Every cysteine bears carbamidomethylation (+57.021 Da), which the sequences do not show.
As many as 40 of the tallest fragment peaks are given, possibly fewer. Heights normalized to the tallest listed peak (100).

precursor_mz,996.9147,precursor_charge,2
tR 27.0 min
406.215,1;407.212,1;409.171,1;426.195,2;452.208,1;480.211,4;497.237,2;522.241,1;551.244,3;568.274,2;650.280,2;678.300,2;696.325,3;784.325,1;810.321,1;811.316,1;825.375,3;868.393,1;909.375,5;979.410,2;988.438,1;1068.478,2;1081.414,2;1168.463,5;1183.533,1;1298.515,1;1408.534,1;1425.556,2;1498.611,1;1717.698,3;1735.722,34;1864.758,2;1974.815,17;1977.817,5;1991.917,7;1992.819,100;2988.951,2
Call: QEPAAAQESGDVCEDCVK (confidence 99%)
PTMs: only the fixed ones
Calculated mass: 1991.8201 Da
Matched intensity: 81%
Backbone bonds with an ion: 12 of 17
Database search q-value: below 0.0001
Residues the ladder does not order: P3-A4, G10-D11, E14-D15, C16-K18
Fragment annotation:
y3: 406.215
b4-NH3: 409.171
b4: 426.195
b5-NH3: 480.211
b5: 497.237
b6-NH3: 551.244
b6: 568.274
y5: 650.280
b7: 696.325
y14 2+: 784.325
y6: 810.321
y15-NH3 2+: 811.316
b8: 825.375
y7: 909.375
y9: 1081.414
y10: 1168.463
b12: 1183.533
y12-NH3: 1408.534
y12: 1425.556
y16-H2O: 1717.698
y16: 1735.722
y17: 1864.758
prec: 1992.819

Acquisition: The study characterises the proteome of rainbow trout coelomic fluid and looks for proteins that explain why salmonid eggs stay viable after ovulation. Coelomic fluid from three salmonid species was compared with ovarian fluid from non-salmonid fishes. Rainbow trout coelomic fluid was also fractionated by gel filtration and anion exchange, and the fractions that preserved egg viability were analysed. Whole fluids stacked on NuPAGE gel and in-gel trypsin digested; HPLC fractions digested in solution. nanoLC on Aurora C18 column with 120 min (fluids) or 40 min (fractions) gradient, timsTOF Pro PASEF DDA. Proteins were proteolysed with trypsin. The mass spectrometer was timsTOF Pro.